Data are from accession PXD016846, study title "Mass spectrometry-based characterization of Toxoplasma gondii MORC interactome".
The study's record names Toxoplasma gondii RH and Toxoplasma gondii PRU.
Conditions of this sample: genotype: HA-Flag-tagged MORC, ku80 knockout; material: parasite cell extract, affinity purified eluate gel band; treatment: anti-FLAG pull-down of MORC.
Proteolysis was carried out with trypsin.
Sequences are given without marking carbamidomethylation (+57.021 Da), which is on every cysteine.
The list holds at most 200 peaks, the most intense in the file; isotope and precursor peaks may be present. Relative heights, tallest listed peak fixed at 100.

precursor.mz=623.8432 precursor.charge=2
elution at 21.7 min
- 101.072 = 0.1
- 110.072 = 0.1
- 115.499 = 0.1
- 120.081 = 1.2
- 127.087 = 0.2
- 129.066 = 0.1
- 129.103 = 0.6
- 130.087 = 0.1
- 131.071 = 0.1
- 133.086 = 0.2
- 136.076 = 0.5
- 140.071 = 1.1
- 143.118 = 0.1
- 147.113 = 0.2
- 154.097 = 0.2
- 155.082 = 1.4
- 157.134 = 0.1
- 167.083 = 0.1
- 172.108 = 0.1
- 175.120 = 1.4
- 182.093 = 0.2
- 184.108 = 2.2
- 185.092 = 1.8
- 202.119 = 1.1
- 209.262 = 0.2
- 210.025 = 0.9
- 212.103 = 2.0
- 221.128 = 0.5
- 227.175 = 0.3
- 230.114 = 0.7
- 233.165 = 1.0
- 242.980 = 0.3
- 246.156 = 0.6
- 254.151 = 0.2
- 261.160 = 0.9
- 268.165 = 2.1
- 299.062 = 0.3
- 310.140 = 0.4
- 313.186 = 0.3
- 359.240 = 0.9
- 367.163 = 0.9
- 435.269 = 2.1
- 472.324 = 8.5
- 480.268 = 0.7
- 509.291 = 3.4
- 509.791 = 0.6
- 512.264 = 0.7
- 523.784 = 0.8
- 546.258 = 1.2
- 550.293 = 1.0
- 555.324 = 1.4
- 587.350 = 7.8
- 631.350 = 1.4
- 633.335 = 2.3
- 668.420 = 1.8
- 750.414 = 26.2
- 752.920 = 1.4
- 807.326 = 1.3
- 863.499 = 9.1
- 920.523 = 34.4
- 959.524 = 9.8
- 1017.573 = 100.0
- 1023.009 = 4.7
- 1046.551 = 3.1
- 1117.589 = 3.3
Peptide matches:
* QTPGLYDLLAR, firm, 99%
Calculated mass: 1245.6717 Da | Precursor error: +0.1 ppm | Bonds covered: 9 of 10 | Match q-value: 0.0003 | Observed mass: 1245.672 Da
Assigned peaks:
175.120 → y1 +R
246.156 → y2 +A
359.240 → y3 +L
472.324 → y4 +L
587.350 → y5 +D
750.414 → y6 +Y
863.499 → y7 +L
920.523 → y8 +G
1017.573 → y9 +P
509.291 → y9^2
230.114 → b2 +QT
212.103 → b2-H2O
310.140 → b3-NH3
367.163 → b4-NH3
101.072 → a1
202.119 → a2
127.087 → PG-CO internal
155.082 → PG internal
227.175 → LL internal
268.165 → PGL internal
546.258 → PGLYD internal
136.076 → imm(Y)
509.791 → y9^2+i